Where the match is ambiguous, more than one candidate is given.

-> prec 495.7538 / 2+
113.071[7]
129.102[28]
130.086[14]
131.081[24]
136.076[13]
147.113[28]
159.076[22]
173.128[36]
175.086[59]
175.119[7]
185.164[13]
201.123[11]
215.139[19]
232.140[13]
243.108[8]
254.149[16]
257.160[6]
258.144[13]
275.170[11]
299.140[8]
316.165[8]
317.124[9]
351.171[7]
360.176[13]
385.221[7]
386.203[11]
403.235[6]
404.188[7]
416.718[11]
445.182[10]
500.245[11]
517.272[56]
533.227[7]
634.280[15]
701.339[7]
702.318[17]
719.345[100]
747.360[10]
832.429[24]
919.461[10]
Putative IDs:
* ASIW(+15.99)NQQK [fairly high, 90%]
Mods: oxidation on W4
Mass error: +0.0 ppm
Explained intensity: 72%
Backbone bonds with an ion: 6 of 7
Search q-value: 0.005
Neutral mass: 989.493 Da
Marked peaks:
129.102	y1-H2O
130.086	y1-NH3
131.081	a2
147.113	y1
159.076	b2
173.128	internal SI-CO
201.123	internal SI
243.108	internal NQ
254.149	b3-H2O
257.160	y2-H2O
258.144	y2-NH3
275.170	y2
316.165	internal IW(+15.99)
317.124	internal W(+15.99)N
360.176	y5^2
385.221	y3-H2O
386.203	y3-NH3
416.718	y6^2
445.182	internal W(+15.99)NQ
500.245	y4-NH3
517.272	y4
702.318	y5-NH3
719.345	y5
832.429	y6
919.461	y7

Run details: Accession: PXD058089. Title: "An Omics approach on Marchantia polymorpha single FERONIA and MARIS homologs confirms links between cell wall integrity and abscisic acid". Species sampled: Marchantia polymorpha. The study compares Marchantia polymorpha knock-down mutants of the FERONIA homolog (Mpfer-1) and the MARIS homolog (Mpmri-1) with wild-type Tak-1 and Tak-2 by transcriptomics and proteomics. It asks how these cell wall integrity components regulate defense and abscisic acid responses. Recorded for this sample: run type: fraction series; material: thallus with rhizoids; pooled conditions: Tak-1, Tak-2, Mpfer-1, Mpmri-1; extract: strong cation exchange fractionation; fraction: SCX fraction 6. Cleavage enzyme: trypsin. Instrument: Q Exactive Plus, HCD.